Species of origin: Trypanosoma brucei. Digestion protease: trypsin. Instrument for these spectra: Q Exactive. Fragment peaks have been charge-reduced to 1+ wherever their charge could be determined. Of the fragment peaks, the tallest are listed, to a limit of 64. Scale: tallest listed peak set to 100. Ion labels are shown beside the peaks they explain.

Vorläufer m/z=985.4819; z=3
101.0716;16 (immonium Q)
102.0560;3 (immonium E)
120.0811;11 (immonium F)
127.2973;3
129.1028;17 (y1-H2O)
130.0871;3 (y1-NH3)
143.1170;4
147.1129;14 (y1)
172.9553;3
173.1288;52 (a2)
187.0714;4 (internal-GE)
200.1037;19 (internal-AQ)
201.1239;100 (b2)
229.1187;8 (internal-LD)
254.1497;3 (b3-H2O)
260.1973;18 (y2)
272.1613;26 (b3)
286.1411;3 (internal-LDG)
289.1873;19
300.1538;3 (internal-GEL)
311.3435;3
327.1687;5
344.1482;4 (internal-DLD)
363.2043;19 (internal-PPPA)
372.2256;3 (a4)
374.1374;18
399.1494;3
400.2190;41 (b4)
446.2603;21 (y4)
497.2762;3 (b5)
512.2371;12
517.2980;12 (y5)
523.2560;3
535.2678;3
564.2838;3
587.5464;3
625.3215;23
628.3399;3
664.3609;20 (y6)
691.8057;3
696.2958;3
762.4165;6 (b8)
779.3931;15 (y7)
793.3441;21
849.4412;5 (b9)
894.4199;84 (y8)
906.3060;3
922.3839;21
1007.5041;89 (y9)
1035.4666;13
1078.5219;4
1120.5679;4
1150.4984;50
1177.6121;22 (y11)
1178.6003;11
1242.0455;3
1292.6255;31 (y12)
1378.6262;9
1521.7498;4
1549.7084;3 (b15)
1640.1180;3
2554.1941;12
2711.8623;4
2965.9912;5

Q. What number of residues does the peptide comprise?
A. Number of residues: 28.

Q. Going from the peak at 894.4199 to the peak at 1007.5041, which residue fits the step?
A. The step is 113.0842; leucine or isoleucine (L/I) has residue mass 113.0841 and matches it.

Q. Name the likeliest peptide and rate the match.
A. TVAQPPPASNNDELDLDGLIDDFAGELK, 99%

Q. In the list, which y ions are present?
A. y1, y2, y4, y5, y6, y7, y8, y9, y11 and y12.

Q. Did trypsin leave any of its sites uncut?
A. No missed sites.